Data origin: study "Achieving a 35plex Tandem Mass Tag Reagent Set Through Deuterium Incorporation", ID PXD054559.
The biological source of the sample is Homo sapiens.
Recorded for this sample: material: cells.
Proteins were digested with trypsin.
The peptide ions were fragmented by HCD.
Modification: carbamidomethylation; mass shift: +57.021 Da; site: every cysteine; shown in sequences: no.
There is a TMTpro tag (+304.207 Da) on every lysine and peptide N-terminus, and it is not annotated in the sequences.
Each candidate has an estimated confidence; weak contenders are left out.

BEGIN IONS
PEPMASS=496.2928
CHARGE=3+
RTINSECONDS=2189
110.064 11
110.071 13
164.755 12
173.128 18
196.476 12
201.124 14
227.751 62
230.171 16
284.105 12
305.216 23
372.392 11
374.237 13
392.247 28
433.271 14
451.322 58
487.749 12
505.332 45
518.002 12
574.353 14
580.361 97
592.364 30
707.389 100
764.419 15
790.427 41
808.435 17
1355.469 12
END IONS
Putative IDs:
1) SLSDTVEK, probability 0.99
Modified residues: only the fixed ones | Chemical formula: C52[13C]14H113N11[15N]4O22 | Precursor error: +2.0 ppm | Matched intensity: 68% | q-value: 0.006 | Protein's organism: Homo sapiens | Order not shown by the fragments: none
Marked peaks: internal LS-CO = 173.128 | internal LS = 201.124 | tag ion = 305.216 | b1 = 392.247 | y1 = 451.322 | b2 = 505.332 | b3-H2O = 574.353 | y2 = 580.361 | b3 = 592.364 | b4 = 707.389 | b5-H2O = 790.427 | b5 = 808.435